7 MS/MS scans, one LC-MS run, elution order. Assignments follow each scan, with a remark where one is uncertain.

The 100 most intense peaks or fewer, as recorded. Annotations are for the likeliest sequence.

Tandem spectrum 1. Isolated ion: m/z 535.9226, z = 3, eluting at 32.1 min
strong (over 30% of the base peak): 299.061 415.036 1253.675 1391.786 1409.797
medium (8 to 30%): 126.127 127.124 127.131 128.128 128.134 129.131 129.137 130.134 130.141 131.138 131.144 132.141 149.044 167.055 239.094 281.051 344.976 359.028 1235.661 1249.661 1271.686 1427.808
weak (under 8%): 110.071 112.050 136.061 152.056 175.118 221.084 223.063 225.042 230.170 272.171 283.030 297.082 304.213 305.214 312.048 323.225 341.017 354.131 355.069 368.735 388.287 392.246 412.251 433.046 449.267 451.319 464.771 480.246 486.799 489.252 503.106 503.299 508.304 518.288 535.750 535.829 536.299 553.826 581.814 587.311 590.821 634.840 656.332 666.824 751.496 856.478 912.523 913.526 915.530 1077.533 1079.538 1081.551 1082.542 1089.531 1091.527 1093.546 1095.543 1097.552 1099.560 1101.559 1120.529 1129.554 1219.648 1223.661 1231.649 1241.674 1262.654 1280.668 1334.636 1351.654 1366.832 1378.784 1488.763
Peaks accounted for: [(451.319, "y1 +K[+304.2071]"), (304.213, "y2²⁺ +R"), (368.735, "y3²⁺ +E"), (412.251, "y4²⁺ +S"), (392.246, "b1 +[+304.2071]-S"), (449.267, "b2 +G"), (518.288, "b3-H3PO4"), (305.214, "whole tag"), (126.127, "reporter"), (127.124, "reporter"), (127.131, "reporter"), (128.128, "reporter"), (128.134, "reporter"), (129.131, "reporter"), (129.137, "reporter"), (130.134, "reporter"), (130.141, "reporter"), (131.138, "reporter"), (131.144, "reporter"), (132.141, "reporter")]
Peptide candidates: {"[+304.2071]-SGS[+79.9663]S[+79.9663]SERK[+304.2071]": "80%", "[+304.2071]-SGS[+79.9663]SS[+79.9663]ERK[+304.2071]": "5%"}
The site of the modification is ambiguous.
Protein: Serine/arginine repetitive matrix protein 2 (Srrm2, Q8BTI8); Precursor neutral mass: 1604.746 Da

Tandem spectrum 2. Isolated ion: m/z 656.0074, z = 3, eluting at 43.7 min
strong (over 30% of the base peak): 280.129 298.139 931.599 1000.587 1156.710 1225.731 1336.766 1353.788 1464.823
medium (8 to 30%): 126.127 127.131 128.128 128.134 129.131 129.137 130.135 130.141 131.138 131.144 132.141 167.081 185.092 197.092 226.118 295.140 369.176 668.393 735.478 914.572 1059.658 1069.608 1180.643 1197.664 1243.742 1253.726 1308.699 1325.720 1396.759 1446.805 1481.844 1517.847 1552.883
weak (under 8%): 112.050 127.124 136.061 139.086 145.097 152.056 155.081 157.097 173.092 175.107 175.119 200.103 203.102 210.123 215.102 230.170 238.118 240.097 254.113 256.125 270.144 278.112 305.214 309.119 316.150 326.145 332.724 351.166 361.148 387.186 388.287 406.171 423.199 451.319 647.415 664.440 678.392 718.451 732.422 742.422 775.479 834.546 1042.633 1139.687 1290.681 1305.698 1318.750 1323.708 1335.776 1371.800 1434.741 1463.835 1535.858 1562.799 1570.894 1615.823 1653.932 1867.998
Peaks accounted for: [(175.119, "y1 +R"), (664.440, "y3 +GK[+304.2071]"), (332.724, "y3²⁺"), (735.478, "y4 +A"), (834.546, "y5 +V"), (931.599, "y6 +P"), (1059.658, "y7 +Q"), (1156.710, "y8 +P"), (1323.708, "y9 +S[+79.9663]"), (215.102, "b2 +[+42.0106]-AT"), (316.150, "b3 +T"), (387.186, "b4 +A"), (647.415, "y3-NH3"), (718.451, "y4-NH3"), (914.572, "y6-NH3"), (1042.633, "y7-NH3"), (1139.687, "y8-NH3"), (1225.731, "y9-H3PO4"), (1305.698, "y9-H2O"), (1353.788, "y10-H3PO4"), (1434.741, "y10-NH3"), (1481.844, "y11-H3PO4"), (1562.799, "y11-NH3"), (1552.883, "y12-H3PO4"), (1653.932, "y13-H3PO4"), (197.092, "b2-H2O"), (298.139, "b3-H2O"), (369.176, "b4-H2O"), (145.097, "TA-CO internal"), (155.081, "TA-H2O internal"), (173.092, "TA internal"), (175.107, "TT-CO internal"), (185.092, "TT-H2O internal"), (200.103, "AQ internal"), (203.102, "TT internal"), (226.118, "PQ internal"), (305.214, "whole tag"), (126.127, "reporter"), (127.124, "reporter"), (127.131, "reporter"), (128.128, "reporter"), (128.134, "reporter"), (129.131, "reporter"), (129.137, "reporter"), (130.135, "reporter"), (130.141, "reporter"), (131.138, "reporter"), (131.144, "reporter"), (132.141, "reporter")]
Peptide candidates: {"[+42.0106]-ATTAQQS[+79.9663]PQPVAGK[+304.2071]R": "99%"}
Modifications: acetylation on the N-terminus, phosphorylation on S7 and a TMTpro tag on K14; Mass error: -0.1 ppm; Cleavages seen: 11 of 14; Protein: THUMP domain-containing protein 1 (Thumpd1, Q99J36); Precursor neutral mass: 1965.000 Da

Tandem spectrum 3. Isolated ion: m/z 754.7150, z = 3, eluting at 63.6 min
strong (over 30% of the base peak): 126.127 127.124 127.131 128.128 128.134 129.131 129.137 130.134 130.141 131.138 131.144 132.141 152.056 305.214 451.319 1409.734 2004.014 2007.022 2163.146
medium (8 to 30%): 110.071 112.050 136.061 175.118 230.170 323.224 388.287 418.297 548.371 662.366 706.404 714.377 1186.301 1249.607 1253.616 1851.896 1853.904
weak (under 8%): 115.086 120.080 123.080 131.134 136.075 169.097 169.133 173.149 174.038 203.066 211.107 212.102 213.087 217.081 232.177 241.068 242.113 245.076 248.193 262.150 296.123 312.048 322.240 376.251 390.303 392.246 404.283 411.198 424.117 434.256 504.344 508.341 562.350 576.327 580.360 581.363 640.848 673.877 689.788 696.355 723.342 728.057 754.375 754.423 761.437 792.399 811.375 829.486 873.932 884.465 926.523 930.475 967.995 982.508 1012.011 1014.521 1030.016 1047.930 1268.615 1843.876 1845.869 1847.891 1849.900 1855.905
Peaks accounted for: [(451.319, "y1 +K[+304.2071]"), (926.523, "y5"), (418.297, "b1 +[+304.2071]-L"), (581.363, "b2 +Y"), (884.465, "b5 +SSE"), (576.327, "y7-H3PO4²⁺"), (640.848, "y8-H3PO4²⁺"), (1409.734, "y9-H3PO4"), (792.399, "y11-H3PO4²⁺"), (873.932, "y12-H3PO4²⁺"), (390.303, "a1"), (136.075, "immonium Y"), (305.214, "whole tag"), (126.127, "reporter"), (127.124, "reporter"), (127.131, "reporter"), (128.128, "reporter"), (128.134, "reporter"), (129.131, "reporter"), (129.137, "reporter"), (130.134, "reporter"), (130.141, "reporter"), (131.134, "reporter"), (131.138, "reporter"), (131.144, "reporter"), (132.141, "reporter")]
Peptide candidates: {"[+304.2071]-LYSSEES[+79.9663]RPYTNK[+304.2071]": "95%"}
Modifications: a TMTpro tag on the N-terminus, phosphorylation on S7 and a TMTpro tag on K13; Mass error: +0.2 ppm; Cleavages seen: 5 of 12; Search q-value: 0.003; Protein: Cyclin-dependent kinase 13 (Cdk13, Q69ZA1); Precursor neutral mass: 2261.123 Da

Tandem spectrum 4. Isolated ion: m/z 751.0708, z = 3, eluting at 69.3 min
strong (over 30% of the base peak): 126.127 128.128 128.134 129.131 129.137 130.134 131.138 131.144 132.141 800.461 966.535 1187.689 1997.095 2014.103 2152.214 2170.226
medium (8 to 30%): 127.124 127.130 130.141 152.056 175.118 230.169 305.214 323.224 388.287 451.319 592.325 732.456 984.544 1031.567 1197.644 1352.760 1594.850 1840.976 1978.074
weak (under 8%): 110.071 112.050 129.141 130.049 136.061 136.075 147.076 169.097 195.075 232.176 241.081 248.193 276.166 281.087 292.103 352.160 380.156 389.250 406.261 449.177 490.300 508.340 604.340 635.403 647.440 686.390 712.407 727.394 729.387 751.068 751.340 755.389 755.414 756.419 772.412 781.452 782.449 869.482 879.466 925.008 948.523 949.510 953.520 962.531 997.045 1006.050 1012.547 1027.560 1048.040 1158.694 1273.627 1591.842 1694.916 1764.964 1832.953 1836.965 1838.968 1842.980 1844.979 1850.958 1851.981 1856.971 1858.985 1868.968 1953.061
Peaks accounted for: [(175.118, "y1 +R"), (276.166, "y2 +T"), (389.250, "y3 +L"), (490.300, "y4 +T"), (604.340, "y5 +N"), (800.461, "y7 +PV"), (406.261, "b1 +[+304.2071]-T"), (592.325, "b3 +GE"), (755.389, "b4 +Y"), (1187.689, "b5 +K[+304.2071]"), (782.449, "y7-H2O"), (869.482, "y8-H3PO4"), (966.535, "y9-H3PO4"), (781.452, "y11-H3PO4²⁺"), (1764.964, "b11-H3PO4"), (727.394, "a4"), (751.068, "parent³⁺"), (136.075, "immonium Y"), (305.214, "whole tag"), (126.127, "reporter"), (127.124, "reporter"), (127.130, "reporter"), (128.128, "reporter"), (128.134, "reporter"), (129.131, "reporter"), (129.137, "reporter"), (129.141, "reporter"), (130.134, "reporter"), (130.141, "reporter"), (131.138, "reporter"), (131.144, "reporter"), (132.141, "reporter")]
Peptide candidates: {"[+304.2071]-TGEYK[+304.2071]PS[+79.9663]PVNTLTR": "99%"}
Modifications: a TMTpro tag on the N-terminus, a TMTpro tag on K5 and phosphorylation on S7; Mass error: -0.0 ppm; Cleavages seen: 10 of 13; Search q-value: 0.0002; Protein: Protocadherin 7 (Pcdh7, A0A0A6YY83); Precursor neutral mass: 2250.191 Da

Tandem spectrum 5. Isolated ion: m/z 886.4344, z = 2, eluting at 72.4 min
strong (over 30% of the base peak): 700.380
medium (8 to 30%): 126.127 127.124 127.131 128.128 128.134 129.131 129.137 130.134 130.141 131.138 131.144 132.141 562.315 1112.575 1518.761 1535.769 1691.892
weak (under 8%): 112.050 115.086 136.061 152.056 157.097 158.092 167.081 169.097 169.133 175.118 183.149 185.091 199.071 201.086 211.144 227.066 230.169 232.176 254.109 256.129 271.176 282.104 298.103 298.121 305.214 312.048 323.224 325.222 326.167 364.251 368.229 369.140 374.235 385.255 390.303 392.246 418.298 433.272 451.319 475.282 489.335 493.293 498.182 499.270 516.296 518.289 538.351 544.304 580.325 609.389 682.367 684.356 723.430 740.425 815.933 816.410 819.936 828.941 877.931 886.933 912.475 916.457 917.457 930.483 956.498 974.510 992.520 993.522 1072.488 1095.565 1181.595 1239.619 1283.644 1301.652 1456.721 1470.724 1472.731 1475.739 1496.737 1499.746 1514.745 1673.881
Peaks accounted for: [(175.118, "y1 +R"), (385.255, "y3 +PI"), (516.296, "y4 +M"), (700.380, "y6 +PS"), (916.457, "y8 +TD"), (1112.575, "y10 +PV"), (392.246, "b1 +[+304.2071]-S"), (493.293, "b2 +T"), (1072.488, "b7"), (158.092, "y1-NH3"), (271.176, "y2-NH3"), (368.229, "y3-NH3"), (499.270, "y4-NH3"), (682.367, "y6-H2O"), (1181.595, "y11-H3PO4"), (475.282, "b2-H2O"), (562.315, "b3-H3PO4"), (974.510, "b7-H3PO4"), (364.251, "a1"), (157.097, "PS-CO internal"), (167.081, "PS-H2O internal"), (183.149, "PI-CO internal"), (185.091, "PS internal"), (211.144, "PI internal"), (305.214, "whole tag"), (126.127, "reporter"), (127.124, "reporter"), (127.131, "reporter"), (128.128, "reporter"), (128.134, "reporter"), (129.131, "reporter"), (129.137, "reporter"), (130.134, "reporter"), (130.141, "reporter"), (131.138, "reporter"), (131.144, "reporter"), (132.141, "reporter")]
Peptide candidates: {"[+304.2071]-STS[+79.9663]PVTDPSMPIR": "95%"}
Modifications: a TMTpro tag on the N-terminus and phosphorylation on S3; Mass error: -0.3 ppm; Cleavages seen: 8 of 12; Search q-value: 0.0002; Protein: ETS-related transcription factor Elf-4 (Elf4, Q9Z2U4); Precursor neutral mass: 1770.854 Da

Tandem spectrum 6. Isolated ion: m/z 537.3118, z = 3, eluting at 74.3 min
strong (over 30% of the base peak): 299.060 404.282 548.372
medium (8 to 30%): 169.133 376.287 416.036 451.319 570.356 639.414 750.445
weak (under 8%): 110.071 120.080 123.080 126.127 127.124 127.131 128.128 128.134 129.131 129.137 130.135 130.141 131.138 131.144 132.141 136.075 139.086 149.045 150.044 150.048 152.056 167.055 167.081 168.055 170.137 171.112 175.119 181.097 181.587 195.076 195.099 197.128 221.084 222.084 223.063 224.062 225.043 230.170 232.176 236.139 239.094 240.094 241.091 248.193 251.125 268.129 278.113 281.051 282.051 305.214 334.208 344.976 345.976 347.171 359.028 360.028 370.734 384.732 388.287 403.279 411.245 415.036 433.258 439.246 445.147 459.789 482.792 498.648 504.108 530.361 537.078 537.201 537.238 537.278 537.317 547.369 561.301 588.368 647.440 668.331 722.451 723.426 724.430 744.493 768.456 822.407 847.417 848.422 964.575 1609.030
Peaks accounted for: [(451.319, "y1 +K[+304.2071]"), (548.372, "y2 +P"), (647.440, "y3 +V"), (744.493, "y4 +P"), (404.282, "b1 +[+304.2071]-V"), (668.331, "b3 +PS[+79.9663]"), (530.361, "y2-H2O"), (570.356, "b3-H3PO4"), (768.456, "b5-H3PO4"), (848.422, "b5-H2O"), (964.575, "b7-H3PO4"), (376.287, "a1"), (169.133, "PV-CO internal"), (197.128, "PV internal"), (305.214, "whole tag"), (126.127, "reporter"), (127.124, "reporter"), (127.131, "reporter"), (128.128, "reporter"), (128.134, "reporter"), (129.131, "reporter"), (129.137, "reporter"), (130.135, "reporter"), (130.141, "reporter"), (131.138, "reporter"), (131.144, "reporter"), (132.141, "reporter"), (170.137, "PV-CO internal+i")]
Peptide candidates: {"[+304.2071]-VPS[+79.9663]PTPVPK[+304.2071]": "98%"}
Modifications: a TMTpro tag on the N-terminus, phosphorylation on S3 and a TMTpro tag on K9; Mass error: -0.1 ppm; Cleavages seen: 6 of 8; Protein: Serine/arginine repetitive matrix protein 2 (Srrm2, Q8BTI8); Precursor neutral mass: 1608.914 Da

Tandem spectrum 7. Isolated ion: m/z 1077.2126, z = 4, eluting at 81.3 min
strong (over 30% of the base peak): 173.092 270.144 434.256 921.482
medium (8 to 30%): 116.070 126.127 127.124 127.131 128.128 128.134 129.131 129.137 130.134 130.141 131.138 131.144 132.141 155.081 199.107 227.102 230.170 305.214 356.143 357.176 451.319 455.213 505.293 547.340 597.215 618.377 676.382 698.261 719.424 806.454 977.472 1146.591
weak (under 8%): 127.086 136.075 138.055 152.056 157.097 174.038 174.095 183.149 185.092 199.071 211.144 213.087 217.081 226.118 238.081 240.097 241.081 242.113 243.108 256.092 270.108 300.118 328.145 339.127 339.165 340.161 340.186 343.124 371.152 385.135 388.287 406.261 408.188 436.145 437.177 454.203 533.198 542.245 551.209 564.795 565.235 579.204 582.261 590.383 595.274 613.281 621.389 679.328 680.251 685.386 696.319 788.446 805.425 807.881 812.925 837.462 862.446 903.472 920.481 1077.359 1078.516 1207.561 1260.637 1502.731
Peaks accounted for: [(116.070, "y1 +P"), (173.092, "y2 +G"), (270.144, "y3 +P"), (357.176, "y4 +S"), (434.256, "b1 +[+304.2071]-E"), (505.293, "b2 +A"), (618.377, "b3 +L"), (719.424, "b4 +T"), (806.454, "b5 +S"), (921.482, "b6 +D"), (1146.591, "b8 +PQ"), (1260.637, "b9 +N"), (1502.731, "b11 +NQ"), (155.081, "y2-H2O"), (339.165, "y4-H2O"), (788.446, "b5-H2O"), (903.472, "b6-H2O"), (406.261, "a1"), (590.383, "a3"), (157.097, "SP-CO internal"), (183.149, "PL-CO internal"), (185.092, "SP internal"), (199.071, "TD-H2O internal"), (199.107, "PE-CO internal"), (211.144, "PL internal"), (213.087, "DP internal"), (217.081, "TD internal"), (226.118, "PQ internal"), (227.102, "PE internal"), (242.113, "SPG internal"), (243.108, "QN internal"), (300.118, "SDP internal"), (340.161, "PQN internal"), (340.186, "PLE internal"), (356.143, "PEE internal"), (454.203, "PQNN internal"), (455.213, "PLED internal"), (542.245, "PLEDS internal"), (582.261, "PQNNQ internal"), (613.281, "PLEDSA internal"), (136.075, "immonium Y"), (305.214, "whole tag"), (126.127, "reporter"), (127.124, "reporter"), (127.131, "reporter"), (128.128, "reporter"), (128.134, "reporter"), (129.131, "reporter"), (129.137, "reporter"), (130.134, "reporter"), (130.141, "reporter"), (131.138, "reporter"), (131.144, "reporter"), (132.141, "reporter"), (174.095, "y2+i")]
Peptide candidates: {"[+304.2071]-EALTSDPQNNQEQGSYPEEGSDT[+79.9663]PLEDSATDTASSPGP": "25%", "[+304.2071]-EALTSDPQNNQEQGSYPEEGSDTPLEDS[+79.9663]ATDTASSPGP": "15%", "[+304.2071]-EALTSDPQNNQEQGSYPEEGS[+79.9663]DTPLEDSATDTASSPGP": "10%", "[+304.2071]-EALTSDPQNNQEQGSYPEEGSDTPLEDSATDT[+79.9663]ASSPGP": "10%"}
The site of the modification is ambiguous.
Precursor neutral mass: 4304.821 Da

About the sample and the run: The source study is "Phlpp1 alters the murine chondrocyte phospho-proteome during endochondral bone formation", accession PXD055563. The sample is from Mus musculus. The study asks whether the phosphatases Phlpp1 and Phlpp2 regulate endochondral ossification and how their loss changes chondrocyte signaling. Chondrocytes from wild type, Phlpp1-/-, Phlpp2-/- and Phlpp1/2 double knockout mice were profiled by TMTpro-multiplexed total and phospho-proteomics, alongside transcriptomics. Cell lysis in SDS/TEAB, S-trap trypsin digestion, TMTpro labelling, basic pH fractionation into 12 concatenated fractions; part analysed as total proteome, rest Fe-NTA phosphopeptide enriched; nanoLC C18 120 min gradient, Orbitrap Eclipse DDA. Recorded for this sample: material: chondrocytes; extract: phosphopeptide enriched (Fe-NTA); fraction: 01. The proteins were cleaved with trypsin.